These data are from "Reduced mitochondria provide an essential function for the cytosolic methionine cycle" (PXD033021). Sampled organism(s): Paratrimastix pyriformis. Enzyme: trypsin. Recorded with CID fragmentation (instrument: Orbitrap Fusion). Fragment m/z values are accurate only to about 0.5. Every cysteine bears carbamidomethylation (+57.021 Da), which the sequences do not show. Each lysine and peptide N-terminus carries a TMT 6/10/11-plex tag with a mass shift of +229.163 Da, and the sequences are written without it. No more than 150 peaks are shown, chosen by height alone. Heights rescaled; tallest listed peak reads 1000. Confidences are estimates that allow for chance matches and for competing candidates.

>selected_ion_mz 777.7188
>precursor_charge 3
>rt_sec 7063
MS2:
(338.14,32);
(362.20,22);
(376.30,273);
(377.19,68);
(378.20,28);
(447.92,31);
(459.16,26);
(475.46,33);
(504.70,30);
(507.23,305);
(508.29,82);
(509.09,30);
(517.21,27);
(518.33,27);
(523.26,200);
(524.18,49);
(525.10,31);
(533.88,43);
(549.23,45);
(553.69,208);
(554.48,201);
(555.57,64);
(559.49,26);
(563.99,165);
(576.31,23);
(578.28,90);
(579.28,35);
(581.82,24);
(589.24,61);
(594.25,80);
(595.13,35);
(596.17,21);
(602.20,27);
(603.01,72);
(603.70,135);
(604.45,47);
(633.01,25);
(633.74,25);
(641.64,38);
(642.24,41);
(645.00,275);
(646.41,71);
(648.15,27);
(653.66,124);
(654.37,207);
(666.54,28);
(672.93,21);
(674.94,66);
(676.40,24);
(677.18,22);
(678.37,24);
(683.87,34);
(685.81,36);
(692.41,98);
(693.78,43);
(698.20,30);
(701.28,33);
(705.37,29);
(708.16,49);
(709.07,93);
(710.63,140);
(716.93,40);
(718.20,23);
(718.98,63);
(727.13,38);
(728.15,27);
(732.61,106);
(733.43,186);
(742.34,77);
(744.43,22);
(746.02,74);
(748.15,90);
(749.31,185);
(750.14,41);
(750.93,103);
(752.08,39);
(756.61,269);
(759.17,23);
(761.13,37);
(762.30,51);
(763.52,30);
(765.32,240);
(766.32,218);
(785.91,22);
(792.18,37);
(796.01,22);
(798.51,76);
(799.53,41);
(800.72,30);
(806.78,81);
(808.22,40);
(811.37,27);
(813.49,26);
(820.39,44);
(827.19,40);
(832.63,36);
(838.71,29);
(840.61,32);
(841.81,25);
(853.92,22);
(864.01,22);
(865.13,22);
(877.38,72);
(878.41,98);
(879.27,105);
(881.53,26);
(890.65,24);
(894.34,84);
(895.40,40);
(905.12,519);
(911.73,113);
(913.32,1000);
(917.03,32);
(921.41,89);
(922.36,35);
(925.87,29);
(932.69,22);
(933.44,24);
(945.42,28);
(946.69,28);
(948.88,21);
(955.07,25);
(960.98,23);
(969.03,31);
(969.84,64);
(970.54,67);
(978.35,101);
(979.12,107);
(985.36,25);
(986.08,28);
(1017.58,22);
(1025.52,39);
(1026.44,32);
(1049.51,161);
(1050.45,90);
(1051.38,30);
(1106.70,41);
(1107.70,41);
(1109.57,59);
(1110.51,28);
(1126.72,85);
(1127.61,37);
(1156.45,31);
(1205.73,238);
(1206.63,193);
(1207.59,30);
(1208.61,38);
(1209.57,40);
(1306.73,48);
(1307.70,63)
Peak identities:
* 376.30 = y1
* 507.23 = y2
* 578.28 = y3
* 692.41 = y4
* 749.31 = y5
* 878.41 = y6
* 1025.52 = y7
* 1126.72 = y8
* 563.99 = y8(2+)
* 517.21 = b2
* 921.41 = b5
* 1049.51 = b6
* 1205.73 = b8
* 603.70 = b8(2+)
* 1306.73 = b9
* 913.32 = b14(2+)
* 978.35 = b15(2+)
* 594.25 = b8-18(2+)
* 645.00 = b9-18(2+)
* 377.19 = y1 iso1
* 508.29 = y2 iso1
* 579.28 = y3 iso1
* 750.14 = y5 iso1
* 922.36 = b5 iso1
* 1026.44 = y7 iso1
* 1050.45 = b6 iso1
* 1127.61 = y8 iso1
* 1206.63 = b8 iso1
Peptide: TWCMLQGVTM(+15.99)EGNAMK
Confidence in the match: 0.98
Alternative assignments: none found
PTMs: oxidation on M10 | Mass error: +2.1 ppm | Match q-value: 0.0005 | From protein: Clathrin heavy chain (PAPYR_10260, A0ABQ8U846) | Order not shown by the fragments: T1-W2, C3-L5, G7-V8